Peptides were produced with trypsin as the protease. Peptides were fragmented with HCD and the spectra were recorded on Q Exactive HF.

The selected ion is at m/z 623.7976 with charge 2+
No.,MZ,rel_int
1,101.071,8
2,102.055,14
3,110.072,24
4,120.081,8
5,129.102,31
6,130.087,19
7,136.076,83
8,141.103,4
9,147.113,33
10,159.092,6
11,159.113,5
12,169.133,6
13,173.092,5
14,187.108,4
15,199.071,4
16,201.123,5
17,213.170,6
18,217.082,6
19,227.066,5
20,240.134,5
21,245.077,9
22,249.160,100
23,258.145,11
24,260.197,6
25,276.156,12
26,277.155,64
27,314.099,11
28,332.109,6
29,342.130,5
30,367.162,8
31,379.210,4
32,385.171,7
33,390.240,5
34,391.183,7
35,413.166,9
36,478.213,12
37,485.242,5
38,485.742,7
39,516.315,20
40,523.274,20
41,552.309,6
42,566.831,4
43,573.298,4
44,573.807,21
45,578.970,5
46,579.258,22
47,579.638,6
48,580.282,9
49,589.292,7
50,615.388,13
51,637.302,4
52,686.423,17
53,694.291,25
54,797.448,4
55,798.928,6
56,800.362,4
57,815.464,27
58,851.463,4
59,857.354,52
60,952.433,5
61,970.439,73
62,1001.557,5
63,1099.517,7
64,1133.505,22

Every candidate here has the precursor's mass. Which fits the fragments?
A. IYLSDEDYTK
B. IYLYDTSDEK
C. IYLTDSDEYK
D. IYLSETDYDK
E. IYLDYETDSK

IYLYDTSDEK (B). Count the b and y ions that match: 6 for A, 11 for B, 6 for C, 6 for D and 7 for E.

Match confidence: almost certain, 99%
Fragment ions: 102.055 = E immonium; 129.102 = y1-H2O; 130.087 = y1-NH3; 136.076 = Y immonium; 147.113 = y1; 199.071 = int(DT-H2O); 217.082 = int(DT); 227.066 = int(DE-H2O); 245.077 = int(DE); 249.160 = a2; 258.145 = y2-H2O; 276.156 = y2; 277.155 = b2; 314.099 = int(SDE-H2O); 332.109 = int(SDE); 390.240 = b3; 391.183 = y3; 478.213 = y4; 579.258 = y5; 694.291 = y6; 857.354 = y7; 952.433 = y8-H2O; 970.439 = y8; 1133.505 = y9